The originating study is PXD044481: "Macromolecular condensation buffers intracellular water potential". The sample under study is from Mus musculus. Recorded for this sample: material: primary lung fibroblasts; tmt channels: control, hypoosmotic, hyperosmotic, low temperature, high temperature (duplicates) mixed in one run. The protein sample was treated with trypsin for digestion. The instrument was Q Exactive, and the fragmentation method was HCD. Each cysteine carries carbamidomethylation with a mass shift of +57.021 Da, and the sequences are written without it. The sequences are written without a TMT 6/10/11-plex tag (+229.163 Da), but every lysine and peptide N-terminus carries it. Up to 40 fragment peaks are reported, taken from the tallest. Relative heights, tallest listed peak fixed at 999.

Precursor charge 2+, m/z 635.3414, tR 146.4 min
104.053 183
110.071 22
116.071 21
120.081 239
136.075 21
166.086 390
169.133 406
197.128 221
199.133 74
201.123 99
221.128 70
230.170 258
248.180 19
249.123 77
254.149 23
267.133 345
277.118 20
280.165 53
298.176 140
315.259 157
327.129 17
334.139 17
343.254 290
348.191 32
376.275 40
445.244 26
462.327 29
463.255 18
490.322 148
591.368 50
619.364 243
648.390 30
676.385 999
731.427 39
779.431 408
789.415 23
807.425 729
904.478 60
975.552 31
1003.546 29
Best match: IFEGMPVTF, probability 0.99
PTMs: only the fixed ones; Monoisotopic mass: 1268.6678 Da; Explained intensity: 94%; Measured neutral mass: 1268.668 Da; Residues whose order the peaks leave open: none
Peak assignments:
104.053 183 M immonium
110.071 22 n/a
116.071 21 n/a
120.081 239 F immonium
136.075 21 n/a
166.086 390 y1+
169.133 406 internal PV-CO
197.128 221 internal PV
199.133 74 n/a
201.123 99 internal VT
221.128 70 n/a
230.170 258 intact tag
248.180 19 n/a
249.123 77 y2-H2O+
254.149 23 n/a
267.133 345 y2+
277.118 20 internal FE
280.165 53 internal PVT-H2O
298.176 140 internal PVT
315.259 157 a1+
327.129 17 n/a
334.139 17 internal FEG
343.254 290 b1+
348.191 32 y3-H2O+
376.275 40 n/a
445.244 26 y4-H2O+
462.327 29 a2+
463.255 18 y4+
490.322 148 b2+
591.368 50 a3+
619.364 243 b3+
648.390 30 a4+
676.385 999 b4+
731.427 39 n/a
779.431 408 a5+
789.415 23 b5-H2O+
807.425 729 b5+
904.478 60 b6+
975.552 31 a7+
1003.546 29 b7+